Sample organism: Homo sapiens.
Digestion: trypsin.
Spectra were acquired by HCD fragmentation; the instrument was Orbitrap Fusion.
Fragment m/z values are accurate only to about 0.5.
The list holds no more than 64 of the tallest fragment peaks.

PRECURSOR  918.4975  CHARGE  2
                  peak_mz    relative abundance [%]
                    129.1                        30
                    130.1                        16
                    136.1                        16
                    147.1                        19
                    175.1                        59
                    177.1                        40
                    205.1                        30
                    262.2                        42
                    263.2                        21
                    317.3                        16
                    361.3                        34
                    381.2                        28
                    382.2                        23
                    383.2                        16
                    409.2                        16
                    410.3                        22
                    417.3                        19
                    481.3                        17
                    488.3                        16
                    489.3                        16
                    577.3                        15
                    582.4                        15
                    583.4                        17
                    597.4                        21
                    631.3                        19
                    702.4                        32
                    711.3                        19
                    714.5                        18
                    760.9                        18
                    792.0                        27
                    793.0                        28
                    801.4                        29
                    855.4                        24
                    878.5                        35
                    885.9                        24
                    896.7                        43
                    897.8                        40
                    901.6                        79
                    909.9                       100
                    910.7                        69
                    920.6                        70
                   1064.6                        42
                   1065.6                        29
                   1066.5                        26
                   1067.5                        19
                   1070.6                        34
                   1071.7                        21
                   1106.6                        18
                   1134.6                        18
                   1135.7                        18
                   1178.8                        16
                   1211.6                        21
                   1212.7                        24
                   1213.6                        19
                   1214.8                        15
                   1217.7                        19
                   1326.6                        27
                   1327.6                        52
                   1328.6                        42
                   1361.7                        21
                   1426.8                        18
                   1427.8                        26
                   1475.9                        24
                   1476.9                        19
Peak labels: 909.9 [p-H2O++], 175.1 [y1+], 177.1 [a2+], 1070.6 [y11+], 361.3 [b3+], 702.4 [y7+], 205.1 [b2+], 801.4 [y8+], 1475.9 [y15+], 1071.7 [y11+ M+1], 1361.7 [y14+], 1217.7 [y12+], 631.3 [y6+], 1476.9 [y15+ M+1], 1134.6 [b11+], 1106.6 [a11+], 317.3 [y3+]
ID: GFRNGSFGVLVATNVAAR (prob. 99%)
Modified residues: none | Precursor mass error: +0.1 ppm | Matched intensity: 30% | Bonds covered: 10 of 17 | Protein match: Nucleolar RNA helicase 2 (DDX21, Q9NR30) | Species: Homo sapiens | Neutral mass: 1834.980 Da | Residues the ladder does not order: G1-F2, G5-S6, G8-L10, T13-V15